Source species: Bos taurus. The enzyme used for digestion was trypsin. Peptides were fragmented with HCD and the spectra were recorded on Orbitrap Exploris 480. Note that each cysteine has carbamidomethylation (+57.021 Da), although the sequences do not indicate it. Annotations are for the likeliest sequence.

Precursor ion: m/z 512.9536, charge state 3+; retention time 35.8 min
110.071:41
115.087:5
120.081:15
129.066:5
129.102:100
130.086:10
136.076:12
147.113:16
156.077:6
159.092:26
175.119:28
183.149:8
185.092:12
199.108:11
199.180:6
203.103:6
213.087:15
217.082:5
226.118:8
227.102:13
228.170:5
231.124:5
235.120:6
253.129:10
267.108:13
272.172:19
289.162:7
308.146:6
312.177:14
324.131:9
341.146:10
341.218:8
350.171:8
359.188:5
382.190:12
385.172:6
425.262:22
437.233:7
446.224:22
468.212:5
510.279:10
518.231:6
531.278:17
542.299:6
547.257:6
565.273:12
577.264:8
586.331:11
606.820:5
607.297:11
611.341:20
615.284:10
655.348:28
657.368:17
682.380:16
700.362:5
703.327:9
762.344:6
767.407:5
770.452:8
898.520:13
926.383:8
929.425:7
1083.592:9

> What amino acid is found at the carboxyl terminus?
Arginine, symbol R.

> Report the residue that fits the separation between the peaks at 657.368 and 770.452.
The interval measures 113.084 and matches leucine or isoleucine (L/I), residue mass 113.084.

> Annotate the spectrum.
175.119 [y1] | 272.172 [y2] | 586.331 [y5] | 657.368 [y6] | 770.452 [y7] | 1083.592 [y11] | 542.299 [y11 2+] | 606.820 [y12 2+] | 655.348 [y13 2+] | 437.233 [y13 3+] | 228.170 [b2] | 767.407 [b8] | 341.146 [internal PEN]

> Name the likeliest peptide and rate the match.
KVPENAGALAGKEPR (99%)